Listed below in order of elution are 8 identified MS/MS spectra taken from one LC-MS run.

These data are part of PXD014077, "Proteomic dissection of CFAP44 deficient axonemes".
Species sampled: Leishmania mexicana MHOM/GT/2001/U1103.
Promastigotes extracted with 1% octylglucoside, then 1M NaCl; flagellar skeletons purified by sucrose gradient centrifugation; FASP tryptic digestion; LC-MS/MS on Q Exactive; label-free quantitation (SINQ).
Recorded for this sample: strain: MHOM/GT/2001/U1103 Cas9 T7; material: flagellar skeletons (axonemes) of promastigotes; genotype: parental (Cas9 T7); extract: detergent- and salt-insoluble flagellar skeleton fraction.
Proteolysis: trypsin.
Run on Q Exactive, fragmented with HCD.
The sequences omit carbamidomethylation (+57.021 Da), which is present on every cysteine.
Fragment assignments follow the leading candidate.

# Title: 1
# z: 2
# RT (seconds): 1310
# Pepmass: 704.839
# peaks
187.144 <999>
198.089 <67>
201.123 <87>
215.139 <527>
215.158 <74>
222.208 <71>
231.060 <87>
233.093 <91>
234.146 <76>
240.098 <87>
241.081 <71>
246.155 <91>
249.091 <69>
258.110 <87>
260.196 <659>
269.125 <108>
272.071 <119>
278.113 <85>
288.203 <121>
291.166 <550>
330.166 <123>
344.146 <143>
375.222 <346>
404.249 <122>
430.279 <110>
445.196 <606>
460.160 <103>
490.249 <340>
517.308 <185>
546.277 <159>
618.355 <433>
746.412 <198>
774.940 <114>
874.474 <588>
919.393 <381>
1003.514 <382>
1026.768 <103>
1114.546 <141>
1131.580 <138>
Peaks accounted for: 246.155: y2; 278.113: b2; 430.279: y4; 517.308: y5; 618.355: y6; 746.412: y7; 874.474: y8; 1003.514: y9; 1114.546: y10-NH3; 1131.580: y10
Proposed peptide: YNQEQQTSALAR
How sure: strong, 90%

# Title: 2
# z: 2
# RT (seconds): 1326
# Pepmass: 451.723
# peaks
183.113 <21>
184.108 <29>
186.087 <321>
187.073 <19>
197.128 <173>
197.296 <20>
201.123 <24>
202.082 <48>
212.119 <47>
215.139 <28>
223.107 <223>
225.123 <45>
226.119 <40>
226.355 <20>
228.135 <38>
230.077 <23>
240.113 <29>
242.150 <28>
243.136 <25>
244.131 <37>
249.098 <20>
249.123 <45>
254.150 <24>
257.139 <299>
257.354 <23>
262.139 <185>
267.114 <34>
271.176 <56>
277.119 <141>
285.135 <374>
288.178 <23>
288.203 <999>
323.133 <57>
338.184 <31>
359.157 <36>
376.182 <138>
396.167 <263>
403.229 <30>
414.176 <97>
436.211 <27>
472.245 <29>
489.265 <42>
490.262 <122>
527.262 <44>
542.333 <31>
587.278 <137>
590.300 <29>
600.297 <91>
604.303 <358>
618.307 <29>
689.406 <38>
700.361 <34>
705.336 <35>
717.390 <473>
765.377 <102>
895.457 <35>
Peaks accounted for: 244.131: y2-H2O; 257.139: a2; 262.139: y2; 285.135: b2; 359.157: y3-NH3; 376.182: y3; 396.167: b3-H2O; 414.176: b3; 472.245: y4-NH3; 489.265: y4; 527.262: b4; 600.297: y5-H2O; 618.307: y5; 765.377: y6
Proposed peptide: HFELNDK
How sure: very strong, 99%

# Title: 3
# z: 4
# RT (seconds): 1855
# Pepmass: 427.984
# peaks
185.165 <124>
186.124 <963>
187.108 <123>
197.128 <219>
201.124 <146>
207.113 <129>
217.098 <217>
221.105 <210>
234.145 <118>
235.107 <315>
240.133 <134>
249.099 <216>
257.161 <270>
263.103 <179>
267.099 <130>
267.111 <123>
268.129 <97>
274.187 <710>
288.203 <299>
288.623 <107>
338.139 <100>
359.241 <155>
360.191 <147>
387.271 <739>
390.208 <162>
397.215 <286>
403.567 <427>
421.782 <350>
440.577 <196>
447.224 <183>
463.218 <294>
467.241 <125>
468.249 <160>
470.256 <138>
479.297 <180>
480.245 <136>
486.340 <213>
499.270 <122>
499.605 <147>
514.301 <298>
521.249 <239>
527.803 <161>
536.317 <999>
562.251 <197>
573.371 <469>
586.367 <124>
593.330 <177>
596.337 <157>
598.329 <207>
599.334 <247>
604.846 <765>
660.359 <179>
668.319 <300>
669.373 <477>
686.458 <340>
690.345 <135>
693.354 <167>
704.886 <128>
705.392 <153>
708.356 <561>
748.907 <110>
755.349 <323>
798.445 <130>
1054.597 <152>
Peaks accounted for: 186.124: a2; 187.108: int VS; 201.124: int IS; 249.099: int EH-H2O; 257.161: y2-NH3; 267.111: int EH; 274.187: y2; 387.271: y3; 403.567: y10+++; 421.782: y7++; 470.256: y12+++; 479.297: y8++; 486.340: y4; 499.270: y13+++; 499.605: y13+++ M+1; 527.803: y9-NH3++; 536.317: y9++; 573.371: y5; 596.337: y10-NH3++; 604.846: y10++; 660.359: y11-H2O++; 669.373: y11++; 686.458: y6; 704.886: y12++; 705.392: y12++ M+1; 1054.597: y9-NH3
Proposed peptide: NVSAEHNDRISVIVR
How sure: very strong, 99%

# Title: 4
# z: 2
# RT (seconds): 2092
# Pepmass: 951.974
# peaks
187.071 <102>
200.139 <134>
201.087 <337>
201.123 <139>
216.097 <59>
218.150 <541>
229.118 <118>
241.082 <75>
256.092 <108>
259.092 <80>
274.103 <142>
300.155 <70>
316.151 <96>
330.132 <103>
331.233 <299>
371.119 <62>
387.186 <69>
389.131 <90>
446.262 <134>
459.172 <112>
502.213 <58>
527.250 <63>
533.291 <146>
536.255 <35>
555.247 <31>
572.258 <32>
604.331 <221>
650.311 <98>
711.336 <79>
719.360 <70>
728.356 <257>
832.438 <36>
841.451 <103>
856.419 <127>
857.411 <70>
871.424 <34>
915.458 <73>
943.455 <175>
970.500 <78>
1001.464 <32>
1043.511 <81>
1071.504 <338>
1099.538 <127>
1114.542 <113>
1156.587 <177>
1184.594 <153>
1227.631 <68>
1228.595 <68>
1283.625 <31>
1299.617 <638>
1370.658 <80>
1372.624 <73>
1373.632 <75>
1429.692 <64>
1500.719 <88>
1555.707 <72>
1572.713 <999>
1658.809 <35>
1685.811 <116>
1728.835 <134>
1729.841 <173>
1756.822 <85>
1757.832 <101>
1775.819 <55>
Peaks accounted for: 187.071: int DA; 200.139: y2-H2O; 201.087: b2; 201.123: y2-NH3; 216.097: int QS; 218.150: y2; 229.118: int LD; 241.082: int EE-H2O; 256.092: int DAS-H2O; 259.092: int EE; 274.103: int DAS; 300.155: int LDA; 316.151: int SDL; 330.132: b3; 331.233: y3; 387.186: int LDAS; 389.131: int DASD; 446.262: y4; 459.172: b4; 527.250: b9-H2O++; 533.291: y5; 536.255: b9++; 572.258: b5; 604.331: y6; 650.311: b11++; 711.336: b6-NH3; 719.360: y7; 728.356: b6; 832.438: y8; 856.419: b7; 915.458: a8; 943.455: b8; 1043.511: a9; 1071.504: b9; 1184.594: b10; 1299.617: b11; 1370.658: b12; 1555.707: b14-NH3; 1572.713: b14; 1685.811: b15; 1728.835: a16; 1729.841: a16 M+1; 1756.822: b16; 1757.832: b16 M+1
Proposed peptide: AEEELRQSQLDASDLAK
How sure: very strong, 99%

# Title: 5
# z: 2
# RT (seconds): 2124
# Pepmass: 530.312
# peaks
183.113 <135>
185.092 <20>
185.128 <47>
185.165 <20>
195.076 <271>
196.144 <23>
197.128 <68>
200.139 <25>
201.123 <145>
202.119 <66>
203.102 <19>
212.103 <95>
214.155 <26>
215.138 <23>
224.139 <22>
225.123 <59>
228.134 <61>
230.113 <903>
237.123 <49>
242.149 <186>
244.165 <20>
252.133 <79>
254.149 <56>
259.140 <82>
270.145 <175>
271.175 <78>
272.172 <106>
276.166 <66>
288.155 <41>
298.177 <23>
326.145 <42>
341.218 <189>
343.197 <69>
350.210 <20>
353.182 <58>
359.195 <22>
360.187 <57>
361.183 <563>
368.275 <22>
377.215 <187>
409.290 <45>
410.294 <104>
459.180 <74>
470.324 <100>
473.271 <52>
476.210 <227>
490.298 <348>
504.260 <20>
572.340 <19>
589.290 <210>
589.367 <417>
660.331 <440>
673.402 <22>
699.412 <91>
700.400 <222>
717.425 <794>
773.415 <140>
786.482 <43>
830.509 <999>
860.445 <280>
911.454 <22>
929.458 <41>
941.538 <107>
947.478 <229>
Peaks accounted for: 185.092: int TT-H2O; 197.128: int LT-H2O; 200.139: int QV-CO; 202.119: a2; 203.102: int TT; 212.103: b2-H2O; 214.155: int QI-CO; 215.138: int LT; 228.134: int QV; 230.113: b2; 242.149: int QI; 259.140: y2-NH3; 276.166: y2; 341.218: int IQV; 343.197: b3; 350.210: y6-H2O++; 360.187: y3-NH3; 377.215: y3; 473.271: y4-NH3; 490.298: y4; 572.340: y5-NH3; 589.367: y5; 699.412: y6-H2O; 700.400: y6-NH3; 717.425: y6; 830.509: y7; 941.538: y8-NH3
Proposed peptide: TQIQVLTTR
How sure: very strong, 99%

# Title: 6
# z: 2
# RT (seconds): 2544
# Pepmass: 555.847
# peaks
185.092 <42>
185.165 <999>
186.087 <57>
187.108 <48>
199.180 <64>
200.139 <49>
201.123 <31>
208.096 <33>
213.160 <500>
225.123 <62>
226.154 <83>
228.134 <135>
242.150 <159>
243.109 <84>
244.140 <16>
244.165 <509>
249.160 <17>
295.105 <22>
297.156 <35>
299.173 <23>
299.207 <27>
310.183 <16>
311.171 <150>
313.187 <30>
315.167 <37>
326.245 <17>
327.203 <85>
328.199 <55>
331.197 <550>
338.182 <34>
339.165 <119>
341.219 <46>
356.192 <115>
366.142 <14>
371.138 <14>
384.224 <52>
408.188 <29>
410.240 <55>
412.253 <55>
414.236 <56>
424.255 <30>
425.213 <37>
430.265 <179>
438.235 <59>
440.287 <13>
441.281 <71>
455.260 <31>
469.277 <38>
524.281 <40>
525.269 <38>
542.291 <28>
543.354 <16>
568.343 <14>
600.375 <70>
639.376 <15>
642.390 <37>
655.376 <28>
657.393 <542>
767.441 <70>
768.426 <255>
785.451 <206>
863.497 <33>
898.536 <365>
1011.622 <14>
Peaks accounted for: 185.092: int SP; 185.165: a2; 186.087: int QG; 187.108: int VS; 213.160: b2; 226.154: y2-H2O; 228.134: int GGI; 242.150: int LQ; 243.109: int QGG; 244.165: y2; 299.173: int LQG; 313.187: y3-H2O; 326.245: b3; 327.203: int GGIV; 331.197: y3; 356.192: int LQGG; 384.224: y8-H2O++; 412.253: y4-H2O; 430.265: y4; 543.354: y5; 568.343: b6; 600.375: y6; 639.376: y7-H2O; 657.393: y7; 767.441: y8-H2O; 768.426: y8-NH3; 785.451: y8; 898.536: y9; 1011.622: y10
Proposed peptide: VILQGGIVSPK
How sure: very strong, 99%

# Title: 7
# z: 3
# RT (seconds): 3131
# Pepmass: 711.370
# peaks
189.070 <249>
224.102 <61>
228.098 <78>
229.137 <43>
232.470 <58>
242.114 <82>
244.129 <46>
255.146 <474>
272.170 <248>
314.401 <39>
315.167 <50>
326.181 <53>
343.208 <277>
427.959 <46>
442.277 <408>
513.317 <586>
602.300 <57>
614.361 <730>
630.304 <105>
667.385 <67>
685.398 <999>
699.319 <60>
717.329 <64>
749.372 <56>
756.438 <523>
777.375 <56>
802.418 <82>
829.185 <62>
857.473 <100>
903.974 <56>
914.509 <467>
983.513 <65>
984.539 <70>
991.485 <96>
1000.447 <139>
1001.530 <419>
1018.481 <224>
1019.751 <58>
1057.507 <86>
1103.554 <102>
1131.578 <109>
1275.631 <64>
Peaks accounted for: 189.070: b2; 224.102: int PGS-H2O; 242.114: int PGS; 244.129: int TAA; 255.146: y2-NH3; 272.170: y2; 315.167: int AATA; 326.181: y3-NH3; 343.208: y3; 442.277: y4; 513.317: y5; 614.361: y6; 630.304: b6; 667.385: y7-H2O; 685.398: y7; 756.438: y8; 777.375: b7; 857.473: y9; 914.509: y10; 983.513: y11-H2O; 1000.447: b10-H2O; 1001.530: y11; 1018.481: b10; 1131.578: b11; 1275.631: b13
Proposed peptide: GMIDGRFPGSLSGTAATAVAPR
How sure: very strong, 99%

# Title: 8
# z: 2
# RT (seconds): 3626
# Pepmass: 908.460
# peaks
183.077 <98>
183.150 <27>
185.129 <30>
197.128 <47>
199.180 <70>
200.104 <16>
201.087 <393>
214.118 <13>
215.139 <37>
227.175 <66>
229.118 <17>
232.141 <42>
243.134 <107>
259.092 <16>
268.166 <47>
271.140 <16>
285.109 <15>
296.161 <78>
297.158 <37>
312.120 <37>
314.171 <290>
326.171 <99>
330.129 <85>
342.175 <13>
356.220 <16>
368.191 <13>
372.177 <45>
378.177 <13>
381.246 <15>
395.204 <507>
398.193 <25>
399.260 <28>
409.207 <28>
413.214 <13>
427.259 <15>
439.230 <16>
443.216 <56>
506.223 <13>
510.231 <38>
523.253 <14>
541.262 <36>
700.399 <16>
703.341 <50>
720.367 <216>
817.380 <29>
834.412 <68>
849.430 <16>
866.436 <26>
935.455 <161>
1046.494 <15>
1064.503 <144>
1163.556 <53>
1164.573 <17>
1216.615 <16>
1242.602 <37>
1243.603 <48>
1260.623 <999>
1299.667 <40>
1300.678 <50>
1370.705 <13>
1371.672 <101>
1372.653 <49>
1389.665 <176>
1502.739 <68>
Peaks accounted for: 183.077: b2-H2O; 185.129: int AL; 197.128: int PV; 199.180: int LL-CO; 201.087: b2; 215.139: int LE-CO; 227.175: int LL; 229.118: int VE; 232.141: y2; 243.134: int LE; 296.161: b3-H2O; 314.171: b3; 326.171: int EPV; 356.220: int LLE; 378.177: y3-NH3; 395.204: y3; 399.260: a4; 427.259: b4; 510.231: y4; 541.262: int PVETN; 703.341: y6-NH3; 720.367: y6; 817.380: y7-NH3; 834.412: y7; 935.455: y8; 1046.494: y9-H2O; 1064.503: y9; 1242.602: y11-H2O; 1243.603: y11-NH3; 1260.623: y11; 1389.665: y12; 1502.739: y13
Proposed peptide: EALLEPVETNPLDYGR
How sure: very strong, 99%